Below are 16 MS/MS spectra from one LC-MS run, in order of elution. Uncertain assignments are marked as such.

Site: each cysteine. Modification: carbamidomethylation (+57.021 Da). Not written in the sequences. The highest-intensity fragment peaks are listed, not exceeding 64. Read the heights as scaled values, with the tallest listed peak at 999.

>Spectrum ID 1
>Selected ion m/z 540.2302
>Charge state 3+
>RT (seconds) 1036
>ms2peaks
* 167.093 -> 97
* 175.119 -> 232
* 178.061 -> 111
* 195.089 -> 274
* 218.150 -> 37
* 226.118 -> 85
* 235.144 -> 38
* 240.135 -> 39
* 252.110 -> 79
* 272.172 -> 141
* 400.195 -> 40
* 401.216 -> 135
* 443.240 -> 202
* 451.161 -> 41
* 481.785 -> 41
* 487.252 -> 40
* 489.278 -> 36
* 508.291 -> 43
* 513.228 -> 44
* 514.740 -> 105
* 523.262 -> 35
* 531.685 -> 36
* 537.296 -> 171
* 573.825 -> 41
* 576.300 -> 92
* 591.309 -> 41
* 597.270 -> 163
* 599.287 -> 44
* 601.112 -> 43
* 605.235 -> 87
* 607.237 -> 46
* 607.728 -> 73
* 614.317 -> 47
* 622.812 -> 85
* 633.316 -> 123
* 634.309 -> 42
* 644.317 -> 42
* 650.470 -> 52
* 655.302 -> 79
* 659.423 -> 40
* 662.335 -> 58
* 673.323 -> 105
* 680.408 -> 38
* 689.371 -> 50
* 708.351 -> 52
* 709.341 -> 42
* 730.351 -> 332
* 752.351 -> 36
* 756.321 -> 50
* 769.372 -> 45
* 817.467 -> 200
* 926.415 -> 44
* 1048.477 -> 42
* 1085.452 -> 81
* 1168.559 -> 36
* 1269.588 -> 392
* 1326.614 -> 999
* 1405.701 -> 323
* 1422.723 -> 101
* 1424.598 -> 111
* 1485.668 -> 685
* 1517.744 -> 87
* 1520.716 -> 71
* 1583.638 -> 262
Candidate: GHGPGNRDPYS[Phospho]PER
ID confidence: unlikely
Labelled peaks: a2 (167.093), y1 (175.119), b2 (195.089), b3 (252.110), y3 (401.216), y6-H3PO4 (730.351), y12-H3PO4 (1326.614), y12 (1424.598)

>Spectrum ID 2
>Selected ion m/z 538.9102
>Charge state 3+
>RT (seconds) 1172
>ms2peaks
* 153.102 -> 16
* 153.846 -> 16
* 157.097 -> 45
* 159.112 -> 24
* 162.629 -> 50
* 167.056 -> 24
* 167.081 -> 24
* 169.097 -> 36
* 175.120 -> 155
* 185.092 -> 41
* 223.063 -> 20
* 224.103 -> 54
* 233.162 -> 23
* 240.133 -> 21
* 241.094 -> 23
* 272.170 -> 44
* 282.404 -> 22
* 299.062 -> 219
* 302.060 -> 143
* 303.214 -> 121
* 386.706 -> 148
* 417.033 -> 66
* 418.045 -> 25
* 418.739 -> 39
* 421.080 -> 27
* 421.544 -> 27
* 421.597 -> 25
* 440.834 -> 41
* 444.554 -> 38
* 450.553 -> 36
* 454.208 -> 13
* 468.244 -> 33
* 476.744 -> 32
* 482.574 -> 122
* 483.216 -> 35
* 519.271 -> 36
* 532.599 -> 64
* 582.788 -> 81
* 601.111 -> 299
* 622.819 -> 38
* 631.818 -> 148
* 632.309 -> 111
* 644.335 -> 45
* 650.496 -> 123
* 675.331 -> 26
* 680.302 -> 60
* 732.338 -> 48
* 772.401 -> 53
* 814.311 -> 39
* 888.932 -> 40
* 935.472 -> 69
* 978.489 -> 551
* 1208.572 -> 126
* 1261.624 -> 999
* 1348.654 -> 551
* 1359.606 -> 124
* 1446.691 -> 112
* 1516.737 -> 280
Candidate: APSPWHS[Phospho]PTEGGRR
ID confidence: likely
Labelled peaks: int(PS-CO) (157.097), int(PS-H2O) (167.081), b2 (169.097), y1 (175.120), int(PS) (185.092), y7^2+ (386.706), y10-H3PO4^2+ (582.788), y11^2+ (680.302), y7 (772.401), y9-H3PO4 (978.489), y11-H3PO4 (1261.624), y12-H3PO4 (1348.654), y11 (1359.606)

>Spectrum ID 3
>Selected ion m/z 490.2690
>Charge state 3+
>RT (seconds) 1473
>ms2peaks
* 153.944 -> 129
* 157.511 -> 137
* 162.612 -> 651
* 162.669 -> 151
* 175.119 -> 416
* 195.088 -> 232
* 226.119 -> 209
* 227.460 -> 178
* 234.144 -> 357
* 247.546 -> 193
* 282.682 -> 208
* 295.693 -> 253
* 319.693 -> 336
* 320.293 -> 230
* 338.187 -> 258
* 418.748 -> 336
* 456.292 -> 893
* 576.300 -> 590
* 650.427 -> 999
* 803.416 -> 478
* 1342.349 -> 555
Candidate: HGKVIMGAVGDAVSK
ID confidence: probable
Backbone bonds with an ion: 5 of 14
Labelled peaks: b2 (195.088), y2 (234.144), y7^2+ (338.187), y6 (576.300), y9 (803.416)

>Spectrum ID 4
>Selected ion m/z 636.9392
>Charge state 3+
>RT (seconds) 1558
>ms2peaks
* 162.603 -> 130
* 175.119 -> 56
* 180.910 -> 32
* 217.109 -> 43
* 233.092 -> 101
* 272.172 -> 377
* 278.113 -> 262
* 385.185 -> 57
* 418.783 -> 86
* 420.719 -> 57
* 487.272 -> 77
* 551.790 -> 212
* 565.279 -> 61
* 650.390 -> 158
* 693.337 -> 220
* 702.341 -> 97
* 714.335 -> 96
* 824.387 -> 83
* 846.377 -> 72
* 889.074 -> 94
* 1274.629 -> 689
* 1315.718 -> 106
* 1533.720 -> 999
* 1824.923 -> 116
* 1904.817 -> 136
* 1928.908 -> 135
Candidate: unidentified

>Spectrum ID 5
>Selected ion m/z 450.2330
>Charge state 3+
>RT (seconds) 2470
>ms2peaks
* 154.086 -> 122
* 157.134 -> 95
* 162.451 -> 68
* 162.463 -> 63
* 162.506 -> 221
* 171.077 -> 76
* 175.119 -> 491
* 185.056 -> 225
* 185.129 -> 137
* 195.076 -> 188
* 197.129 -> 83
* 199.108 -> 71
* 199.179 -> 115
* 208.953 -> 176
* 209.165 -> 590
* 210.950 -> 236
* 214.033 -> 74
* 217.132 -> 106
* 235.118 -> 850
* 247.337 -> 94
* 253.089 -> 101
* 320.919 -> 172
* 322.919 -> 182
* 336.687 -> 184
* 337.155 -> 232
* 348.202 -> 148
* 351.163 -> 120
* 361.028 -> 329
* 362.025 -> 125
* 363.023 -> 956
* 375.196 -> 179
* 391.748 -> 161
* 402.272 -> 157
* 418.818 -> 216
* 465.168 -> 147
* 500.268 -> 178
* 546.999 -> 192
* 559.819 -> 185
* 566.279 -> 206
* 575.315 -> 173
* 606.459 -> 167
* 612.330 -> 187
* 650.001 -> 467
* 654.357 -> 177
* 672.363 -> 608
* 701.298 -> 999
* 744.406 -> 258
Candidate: DDPHIVPSINNK
ID confidence: probable
Backbone bonds with an ion: 5 of 11
Labelled peaks: y6^2+ (336.687), y3 (375.196), b4 (465.168), y10^2+ (559.819), y5 (575.315), y6-H2O (654.357), y6 (672.363)

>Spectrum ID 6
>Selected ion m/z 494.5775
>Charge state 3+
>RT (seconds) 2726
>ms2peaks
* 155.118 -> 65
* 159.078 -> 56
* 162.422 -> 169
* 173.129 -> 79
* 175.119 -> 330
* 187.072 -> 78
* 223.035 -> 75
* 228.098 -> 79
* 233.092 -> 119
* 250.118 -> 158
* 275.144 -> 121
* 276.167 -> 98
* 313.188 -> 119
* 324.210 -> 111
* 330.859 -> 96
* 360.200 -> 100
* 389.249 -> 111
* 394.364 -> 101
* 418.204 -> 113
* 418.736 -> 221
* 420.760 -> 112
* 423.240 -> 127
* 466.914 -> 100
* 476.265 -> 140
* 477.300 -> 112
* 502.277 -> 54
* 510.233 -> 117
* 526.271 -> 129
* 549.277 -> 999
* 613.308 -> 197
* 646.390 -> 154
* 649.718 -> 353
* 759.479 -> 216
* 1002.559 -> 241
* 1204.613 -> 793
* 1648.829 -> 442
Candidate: NYSDNELEKITR
ID confidence: probable
Backbone bonds with an ion: 7 of 11
Labelled peaks: y1 (175.119), a2 (250.118), y2 (276.167), y3 (389.249), y5 (646.390), y6 (759.479), y8 (1002.559), y10 (1204.613)

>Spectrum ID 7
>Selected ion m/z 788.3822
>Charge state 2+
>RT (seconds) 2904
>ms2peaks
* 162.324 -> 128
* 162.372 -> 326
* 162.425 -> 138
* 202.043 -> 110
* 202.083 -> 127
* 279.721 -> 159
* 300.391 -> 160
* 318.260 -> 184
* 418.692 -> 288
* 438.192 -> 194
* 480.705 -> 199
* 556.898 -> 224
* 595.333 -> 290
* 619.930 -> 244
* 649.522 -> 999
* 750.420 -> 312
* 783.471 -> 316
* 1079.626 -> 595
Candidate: SNS[Phospho]QPQAGGGGPVLVK
ID confidence: possible
Alternatives: S[Phospho]NSQPQAGGGGPVLVK - unlikely
The doubt is over which residue is modified.
Labelled peaks for the leading candidate: b2 (202.083), y9 (783.471), y12 (1079.626)

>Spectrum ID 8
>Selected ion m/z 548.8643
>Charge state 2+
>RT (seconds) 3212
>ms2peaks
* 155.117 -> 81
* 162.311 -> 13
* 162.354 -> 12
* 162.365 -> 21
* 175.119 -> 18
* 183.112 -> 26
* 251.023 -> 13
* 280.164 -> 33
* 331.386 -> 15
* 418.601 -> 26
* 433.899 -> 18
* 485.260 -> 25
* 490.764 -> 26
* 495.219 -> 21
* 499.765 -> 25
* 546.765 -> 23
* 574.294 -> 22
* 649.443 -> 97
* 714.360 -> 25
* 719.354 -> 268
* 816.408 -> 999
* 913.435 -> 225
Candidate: none found

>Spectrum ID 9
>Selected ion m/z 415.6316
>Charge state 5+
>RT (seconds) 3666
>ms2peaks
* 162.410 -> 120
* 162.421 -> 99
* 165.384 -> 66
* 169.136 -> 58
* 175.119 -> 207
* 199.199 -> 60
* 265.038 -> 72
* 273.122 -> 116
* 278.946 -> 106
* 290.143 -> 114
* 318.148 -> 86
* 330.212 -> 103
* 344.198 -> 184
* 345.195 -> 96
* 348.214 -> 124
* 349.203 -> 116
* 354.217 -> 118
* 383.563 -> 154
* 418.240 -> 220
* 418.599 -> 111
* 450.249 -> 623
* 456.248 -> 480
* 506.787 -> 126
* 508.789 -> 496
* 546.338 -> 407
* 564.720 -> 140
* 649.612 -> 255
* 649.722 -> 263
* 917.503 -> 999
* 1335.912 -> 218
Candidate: unknown

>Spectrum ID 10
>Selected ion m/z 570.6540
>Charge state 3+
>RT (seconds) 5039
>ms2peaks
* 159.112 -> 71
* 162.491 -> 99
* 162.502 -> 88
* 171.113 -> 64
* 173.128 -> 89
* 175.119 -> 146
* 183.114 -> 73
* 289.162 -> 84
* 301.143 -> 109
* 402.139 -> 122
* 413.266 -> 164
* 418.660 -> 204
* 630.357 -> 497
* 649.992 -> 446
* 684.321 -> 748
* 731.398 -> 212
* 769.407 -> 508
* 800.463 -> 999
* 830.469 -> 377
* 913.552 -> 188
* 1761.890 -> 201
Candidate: FRHENIIGINDILR
ID confidence: probable
Backbone bonds with an ion: 5 of 13
Labelled peaks: int(IG) (171.113), y1 (175.119), y5 (630.357), b5 (684.321), y7 (800.463), y8 (913.552)

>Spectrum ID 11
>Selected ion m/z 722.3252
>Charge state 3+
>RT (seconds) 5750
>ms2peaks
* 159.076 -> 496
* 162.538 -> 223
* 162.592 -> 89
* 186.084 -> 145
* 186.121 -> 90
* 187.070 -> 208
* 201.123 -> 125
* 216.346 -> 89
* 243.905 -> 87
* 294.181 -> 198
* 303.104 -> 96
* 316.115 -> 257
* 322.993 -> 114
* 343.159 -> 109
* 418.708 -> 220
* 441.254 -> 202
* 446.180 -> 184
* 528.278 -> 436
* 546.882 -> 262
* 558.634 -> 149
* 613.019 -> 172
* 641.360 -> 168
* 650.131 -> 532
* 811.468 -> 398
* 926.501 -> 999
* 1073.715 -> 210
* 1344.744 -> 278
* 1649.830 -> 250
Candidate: no confident match

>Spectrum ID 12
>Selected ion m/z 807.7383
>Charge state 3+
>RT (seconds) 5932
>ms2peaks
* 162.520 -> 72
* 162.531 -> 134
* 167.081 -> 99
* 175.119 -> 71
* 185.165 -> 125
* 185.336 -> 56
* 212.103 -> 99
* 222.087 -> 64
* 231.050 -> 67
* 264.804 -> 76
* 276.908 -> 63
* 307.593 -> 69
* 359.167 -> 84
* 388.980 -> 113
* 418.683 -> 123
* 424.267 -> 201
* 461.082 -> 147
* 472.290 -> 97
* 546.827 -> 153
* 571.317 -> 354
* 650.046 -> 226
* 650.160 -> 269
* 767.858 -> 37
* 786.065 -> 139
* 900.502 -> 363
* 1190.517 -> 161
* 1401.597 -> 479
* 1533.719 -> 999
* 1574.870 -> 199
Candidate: not identified

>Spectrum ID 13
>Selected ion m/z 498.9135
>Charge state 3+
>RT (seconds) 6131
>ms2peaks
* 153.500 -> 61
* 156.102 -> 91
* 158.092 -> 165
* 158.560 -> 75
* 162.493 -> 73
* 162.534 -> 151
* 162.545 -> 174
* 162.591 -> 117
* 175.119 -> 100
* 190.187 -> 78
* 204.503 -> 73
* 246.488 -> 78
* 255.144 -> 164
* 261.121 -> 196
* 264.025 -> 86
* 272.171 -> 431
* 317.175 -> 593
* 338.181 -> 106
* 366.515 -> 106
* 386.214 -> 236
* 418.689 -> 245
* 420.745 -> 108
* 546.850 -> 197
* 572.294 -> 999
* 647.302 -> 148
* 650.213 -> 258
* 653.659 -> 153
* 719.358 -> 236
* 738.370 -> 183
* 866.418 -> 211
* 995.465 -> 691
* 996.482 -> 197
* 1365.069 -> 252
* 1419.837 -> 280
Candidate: NAWKEFFWNPR
ID confidence: confident
Backbone bonds with an ion: 7 of 10
Labelled peaks: a2 (158.092), y1 (175.119), y2-NH3 (255.144), y2 (272.171), y3 (386.214), y4 (572.294), y5 (719.358), y6 (866.418), y7 (995.465)

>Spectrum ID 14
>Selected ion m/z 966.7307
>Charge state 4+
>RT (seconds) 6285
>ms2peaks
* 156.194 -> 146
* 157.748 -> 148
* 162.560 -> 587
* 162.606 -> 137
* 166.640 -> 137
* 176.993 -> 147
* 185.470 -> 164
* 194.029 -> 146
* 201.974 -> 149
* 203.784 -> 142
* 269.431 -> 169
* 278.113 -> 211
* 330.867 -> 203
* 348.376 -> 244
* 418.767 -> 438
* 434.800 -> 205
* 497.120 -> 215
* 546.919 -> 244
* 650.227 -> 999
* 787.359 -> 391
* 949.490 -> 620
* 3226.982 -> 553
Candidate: no confident match

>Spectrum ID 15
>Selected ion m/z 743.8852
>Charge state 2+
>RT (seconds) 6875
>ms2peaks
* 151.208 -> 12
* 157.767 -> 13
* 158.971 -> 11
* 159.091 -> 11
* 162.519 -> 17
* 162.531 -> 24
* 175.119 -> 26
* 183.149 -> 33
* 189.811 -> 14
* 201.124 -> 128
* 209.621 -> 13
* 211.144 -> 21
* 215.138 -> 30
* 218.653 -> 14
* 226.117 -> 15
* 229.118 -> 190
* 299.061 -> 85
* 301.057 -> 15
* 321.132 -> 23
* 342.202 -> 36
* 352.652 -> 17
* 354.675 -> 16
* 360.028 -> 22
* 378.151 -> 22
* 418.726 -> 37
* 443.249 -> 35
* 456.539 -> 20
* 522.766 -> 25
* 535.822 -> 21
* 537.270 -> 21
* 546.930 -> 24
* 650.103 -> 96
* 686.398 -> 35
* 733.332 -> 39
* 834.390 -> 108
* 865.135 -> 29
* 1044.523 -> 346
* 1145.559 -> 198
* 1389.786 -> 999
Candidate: VEITHCGQMKRK
ID confidence: possible
Labelled peaks: a2 (201.124), b2 (229.118), b3 (342.202), b4 (443.249), y8^2+ (522.766), y8 (1044.523), y9 (1145.559)

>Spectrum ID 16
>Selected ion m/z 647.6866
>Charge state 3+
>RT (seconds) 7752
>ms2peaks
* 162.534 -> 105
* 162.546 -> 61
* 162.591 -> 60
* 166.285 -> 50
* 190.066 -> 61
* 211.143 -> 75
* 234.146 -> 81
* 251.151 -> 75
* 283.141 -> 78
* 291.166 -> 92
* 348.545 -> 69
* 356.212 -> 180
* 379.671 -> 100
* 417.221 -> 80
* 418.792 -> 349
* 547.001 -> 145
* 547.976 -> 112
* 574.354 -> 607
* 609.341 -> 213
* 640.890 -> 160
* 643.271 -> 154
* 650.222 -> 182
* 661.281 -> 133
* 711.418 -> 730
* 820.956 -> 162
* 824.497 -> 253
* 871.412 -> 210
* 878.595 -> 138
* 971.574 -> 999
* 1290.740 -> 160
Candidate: LLEDVERDFHLEVAKK
ID confidence: unlikely
Labelled peaks: b3 (356.212), y5 (574.354), y7 (824.497), y8 (971.574)

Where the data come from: Material from Carassius carassius was analysed. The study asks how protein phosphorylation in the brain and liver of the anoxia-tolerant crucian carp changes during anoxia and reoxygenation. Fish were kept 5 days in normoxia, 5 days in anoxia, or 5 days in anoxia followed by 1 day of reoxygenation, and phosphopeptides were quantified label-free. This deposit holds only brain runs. Brain tissue lysed, acetone-precipitated, reduced, alkylated and trypsin-digested; phosphopeptides enriched on TiO2; nano-LC C18 50 cm, 180 min gradient; Q Exactive data-dependent top-10 HCD, label-free quantitation. Recorded for this sample: material: brain; extract: phosphopeptides (TiO2 enrichment). For digestion, trypsin was used. The measurements were made on Q Exactive.